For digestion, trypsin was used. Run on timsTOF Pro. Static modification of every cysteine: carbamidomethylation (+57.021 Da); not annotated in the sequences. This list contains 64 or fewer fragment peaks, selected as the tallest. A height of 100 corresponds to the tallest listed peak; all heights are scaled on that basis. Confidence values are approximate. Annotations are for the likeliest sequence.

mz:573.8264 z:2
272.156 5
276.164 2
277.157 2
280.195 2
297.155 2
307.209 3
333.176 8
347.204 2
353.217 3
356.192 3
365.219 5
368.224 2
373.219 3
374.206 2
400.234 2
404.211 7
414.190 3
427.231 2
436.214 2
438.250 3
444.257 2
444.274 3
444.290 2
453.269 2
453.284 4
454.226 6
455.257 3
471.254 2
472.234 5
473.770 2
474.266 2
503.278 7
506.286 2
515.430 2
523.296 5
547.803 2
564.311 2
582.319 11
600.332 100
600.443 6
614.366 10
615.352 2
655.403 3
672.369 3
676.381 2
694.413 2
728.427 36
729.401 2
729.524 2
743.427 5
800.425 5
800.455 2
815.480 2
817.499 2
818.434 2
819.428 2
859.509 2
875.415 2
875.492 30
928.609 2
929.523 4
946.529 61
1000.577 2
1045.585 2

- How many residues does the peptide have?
  11 amino acid residues.

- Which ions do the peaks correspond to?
  272.156 -> b3 | 333.176 -> y3 | 347.204 -> internal-AFK | 373.219 -> internal-FKP | 404.211 -> y4 | 438.250 -> y8++ | 444.257 -> internal-AFKP | 454.226 -> internal-PVAGE | 473.770 -> y9++ | 503.278 -> y5 | 523.296 -> y10++ | 582.319 -> y6-H2O | 600.332 -> y6 | 728.427 -> y7 | 875.492 -> y8 | 946.529 -> y9 | 1045.585 -> y10

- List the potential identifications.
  {"TVAFKPVAGEK": "almost certain"}

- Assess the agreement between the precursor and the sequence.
  The m/z calculates to 573.8295, so the error is -5.4 ppm.

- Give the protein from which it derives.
  Beta-2-microglobulin (LOC116042080, A0A8C9ZE69, Sander lucioperca), residues 86 to 96.

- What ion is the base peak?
  Peak at m/z 600.332, assigned y6: the last 6 residues (PVAGEK), charge 1+.